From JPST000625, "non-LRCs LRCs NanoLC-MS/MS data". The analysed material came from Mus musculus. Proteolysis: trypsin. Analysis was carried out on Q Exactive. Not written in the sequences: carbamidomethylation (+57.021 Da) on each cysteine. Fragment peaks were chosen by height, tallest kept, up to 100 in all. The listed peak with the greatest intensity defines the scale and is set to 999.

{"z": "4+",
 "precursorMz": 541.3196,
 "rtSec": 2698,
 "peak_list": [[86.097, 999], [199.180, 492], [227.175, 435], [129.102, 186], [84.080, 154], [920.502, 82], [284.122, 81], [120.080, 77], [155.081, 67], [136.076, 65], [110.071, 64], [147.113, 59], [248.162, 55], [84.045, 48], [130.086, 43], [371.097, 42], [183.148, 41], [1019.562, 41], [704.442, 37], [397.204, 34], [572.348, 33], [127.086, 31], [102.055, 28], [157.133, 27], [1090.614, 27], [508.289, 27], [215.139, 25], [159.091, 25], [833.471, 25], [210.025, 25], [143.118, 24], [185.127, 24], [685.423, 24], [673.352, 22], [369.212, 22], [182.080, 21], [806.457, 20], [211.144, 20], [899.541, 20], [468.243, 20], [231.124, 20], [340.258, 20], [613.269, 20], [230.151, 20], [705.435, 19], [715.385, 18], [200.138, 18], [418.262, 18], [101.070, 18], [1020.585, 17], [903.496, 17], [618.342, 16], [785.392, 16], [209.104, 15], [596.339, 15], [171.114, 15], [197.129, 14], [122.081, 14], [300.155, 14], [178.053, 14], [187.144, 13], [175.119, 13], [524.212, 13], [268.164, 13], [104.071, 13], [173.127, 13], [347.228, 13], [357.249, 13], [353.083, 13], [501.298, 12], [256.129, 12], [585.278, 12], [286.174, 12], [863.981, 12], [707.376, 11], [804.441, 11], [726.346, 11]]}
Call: LLLPGELAKHAVSEGTKAVTK 99%
Modified residues: none; Monoisotopic mass: 2161.2471 Da; Precursor mass error: +1.0 ppm; Matched intensity: 80%; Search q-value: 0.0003; Measured neutral mass: 2161.249 Da
Interpreted peaks: 84.045 (E-H2O immonium), 84.080 (K-NH3 immonium), 86.097 (L/I immonium), 102.055 (E immonium), 110.071 (H immonium), 127.086 (internal PG-CO), 129.102 (y(1)-H2O), 130.086 (y(1)-NH3), 143.118 (internal AV-CO), 147.113 (y(1)), 155.081 (internal PG), 157.133 (internal LA-CO), 171.114 (internal AV), 183.148 (internal LP-CO), 185.127 (internal LA), 199.180 (a(2)), 200.138 (internal AK), 209.104 (internal HA), 211.144 (internal LP), 227.175 (b(2)), 230.151 (y(2)-H2O), 248.162 (y(2)), 268.164 (internal LPG), 284.122 (internal PGE), 300.155 (internal GEL), 340.258 (b(3)), 347.228 (y(3)), 418.262 (y(4)), 468.243 (internal PGELA), 572.348 (b(11)++), 596.339 (internal PGELAK), 704.442 (y(7)), 833.471 (y(8)), 863.981 (b(17)-H2O++), 903.496 (y(9)-NH3), 920.502 (y(9)), 1019.562 (y(10)), 1090.614 (y(11))